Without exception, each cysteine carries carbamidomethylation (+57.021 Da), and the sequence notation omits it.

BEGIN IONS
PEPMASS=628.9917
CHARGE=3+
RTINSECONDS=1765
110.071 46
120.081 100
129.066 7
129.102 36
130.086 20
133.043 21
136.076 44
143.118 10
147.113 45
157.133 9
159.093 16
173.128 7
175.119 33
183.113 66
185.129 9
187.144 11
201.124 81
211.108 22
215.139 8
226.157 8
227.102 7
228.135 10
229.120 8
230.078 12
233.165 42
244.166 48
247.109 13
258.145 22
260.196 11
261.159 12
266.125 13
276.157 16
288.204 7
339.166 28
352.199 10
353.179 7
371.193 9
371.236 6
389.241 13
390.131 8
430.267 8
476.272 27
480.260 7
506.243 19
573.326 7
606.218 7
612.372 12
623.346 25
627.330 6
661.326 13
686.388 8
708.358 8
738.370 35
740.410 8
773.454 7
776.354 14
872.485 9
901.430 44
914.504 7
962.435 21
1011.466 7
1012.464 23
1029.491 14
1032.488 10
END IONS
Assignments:
mz,ion
147.11,y1 +K
244.17,y2 +P
686.39,y6
1032.49,y9 +DAC
261.16,b2 +LF
740.41,b6
129.10,y1-H2O
130.09,y1-NH3
226.16,y2-H2O
233.17,a2
352.20,internal-TIH
480.26,internal-TIHQ
110.07,Imm-H
120.08,Imm-F
133.04,Imm-C(cam)
Peptide call: LFTIHQIDACTNNLPK, probability 0.90
PTMs: only the fixed ones | Elemental formula: C83H133N23O25S | Calculated monoisotopic mass: 1883.9564 Da | Precursor error: -1.6 ppm | Intensity explained: 34% | Backbone bonds with an ion: 6 of 15 | From protein: E3 ubiquitin-protein ligase SMURF2 (SMURF2, Q9HAU4) | Organism: Homo sapiens | Observed mass: 1883.953 Da | Order not shown by the fragments: L1-F2, T3-Q6, D8-C10, T11-L14
Probably co-isolated: EVQYDFSLEK, charge 2, m/z 629.30; its peaks: b2 229.12, y2 276.16, y3 389.24, y4 476.27, y6 738.37, y7 901.43, y8 1029.49

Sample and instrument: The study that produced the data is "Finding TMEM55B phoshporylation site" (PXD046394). Source species: Homo sapiens. Sample details: strain: U2OS; material: cells; genotype: TMEM55B wild type-GFP expression (adenovirus); treatment: sodium arsenite; dose: 300 µM; time: 2 h; extract: GFP pull-down, gel band, chymotrypsin digest. Precursors were fragmented using HCD; instrument: Orbitrap Fusion Lumos.